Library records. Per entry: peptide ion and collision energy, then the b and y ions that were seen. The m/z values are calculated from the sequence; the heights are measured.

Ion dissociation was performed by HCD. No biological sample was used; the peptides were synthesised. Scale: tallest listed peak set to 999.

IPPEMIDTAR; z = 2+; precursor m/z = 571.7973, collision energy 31
> 515.255 999 [y9++]
> 932.451 546 [y8]
> 466.729 171 [y8++]
> 211.144 97 [b2]
> 706.355 66 [y6]
> 175.119 63 [y1]
> 347.204 56 [y3]
> 835.398 52 [y7]
> 575.315 26 [y5]
> 1029.503 25 [y9]
> 462.231 19 [y4]
> 246.156 4 [y2]
> 568.280 4 [b5]

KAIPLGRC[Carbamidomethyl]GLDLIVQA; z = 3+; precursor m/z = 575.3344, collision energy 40
> 591.327 999 [b11++]
> 647.869 559 [b12++]
> 313.223 518 [b3]
> 218.114 219 [y2]
> 1181.646 171 [b11]
> 200.139 140 [b2]
> 704.411 127 [b13++]
> 1294.730 95 [b12]
> 317.182 47 [y3]
> 533.813 36 [b10++]
> 477.271 34 [b9++]
> 410.276 20 [b4]
> 1407.814 16 [b13]
> 1066.619 16 [b10]
> 753.945 14 [b14++]
> 523.360 14 [b5]
> 953.535 10 [b9]

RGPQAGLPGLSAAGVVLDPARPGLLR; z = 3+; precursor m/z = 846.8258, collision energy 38
> 440.280 999 [y8++]
> 175.119 128 [y1]
> 1659.918 120 [b18]
> 680.384 109 [b7]
> 555.361 87 [y5]
> 879.552 55 [y8]
> 834.458 44 [b9]
> 1233.670 33 [b14]
> 517.791 26 [b11++]
> 930.047 25 [y19++]
> 617.339 22 [b14++]
> 474.275 21 [b10++]
> 947.542 21 [b10]
> 567.300 19 [b6]
> 588.828 17 [b13++]
> 553.309 17 [b12++]
> 1191.684 14 [y25++]
> 417.733 13 [b9++]
> 1105.611 10 [b12]
> 1332.738 10 [b15]
> 1182.679 10 [b25++]
> 439.241 10 [b4]
> 681.914 9 [y13++]
> 1034.574 9 [b11]
> 1206.732 8 [y11]
> 1050.618 8 [y22++]
> 1176.648 8 [b13]
> 510.278 8 [b5]
> 992.558 8 [b21++]
> 340.696 8 [b7++]
> 356.235 7 [y6++]
> 497.793 7 [y9++]
> 1107.663 7 [y10]
> 603.870 7 [y11++]
> 288.203 6 [y2]
> 214.130 6 [b2]
> 391.753 6 [y7++]
> 796.468 5 [y16++]
> 1126.137 5 [b24++]
> 666.873 5 [b15++]
> 1431.807 5 [b16]
> 994.579 5 [y9]
> 752.952 5 [y15++]
> 1544.891 4 [b17]
> 1163.174 4 [y24++]
> 389.222 4 [b8++]
> 1015.099 4 [y21++]
> 1362.822 4 [y13]
> 717.433 4 [y14++]
> 458.309 3 [y4]
> 881.520 3 [y18++]
> 311.183 3 [b3]
> 278.184 3 [y5++]
> 284.154 3 [b6++]
> 716.407 2 [b16++]
> 401.287 2 [y3]

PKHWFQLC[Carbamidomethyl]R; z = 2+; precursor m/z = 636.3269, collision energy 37
> 909.440 999 [y6]
> 723.361 658 [y5]
> 1046.499 349 [y7]
> 523.753 285 [y7++]
> 226.155 260 [b2]
> 576.292 174 [y4]
> 175.119 151 [y1]
> 448.234 72 [y3]
> 363.214 46 [b3]
> 335.150 46 [y2]
> 1174.594 25 [y8]
> 937.504 17 [b7]

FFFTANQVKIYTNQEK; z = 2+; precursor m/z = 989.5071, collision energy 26
> 782.368 999 [y6]
> 842.439 914 [y14++]
> 1023.547 859 [y8]
> 1196.646 570 [b10]
> 295.144 545 [b2]
> 895.452 511 [y7]
> 619.305 502 [y5]
> 768.904 471 [y13++]
> 1122.615 410 [y9]
> 955.467 380 [b8]
> 1364.717 375 [y11]
> 916.454 315 [b15++]
> 1359.710 267 [b11]
> 518.257 252 [y4]
> 276.155 250 [y2]
> 915.973 247 [y15++]
> 718.381 236 [y12++]
> 1435.754 217 [y12]
> 442.213 215 [b3]
> 1250.674 198 [y10]
> 543.260 181 [b4]
> 856.399 175 [b7]
> 147.113 102 [y1]
> 1536.802 98 [y13]
> 682.862 84 [y11++]
> 851.933 72 [b14++]
> 404.214 68 [y3]
> 614.297 67 [b5]
> 1683.870 60 [y14]

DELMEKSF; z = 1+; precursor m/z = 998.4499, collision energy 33
> 358.161 999 [b3]
> 245.077 963 [b2]
> 381.213 308 [y3]
> 489.201 118 [b4]
> 510.256 74 [y4]
> 618.244 67 [b5]
> 833.371 46 [b7]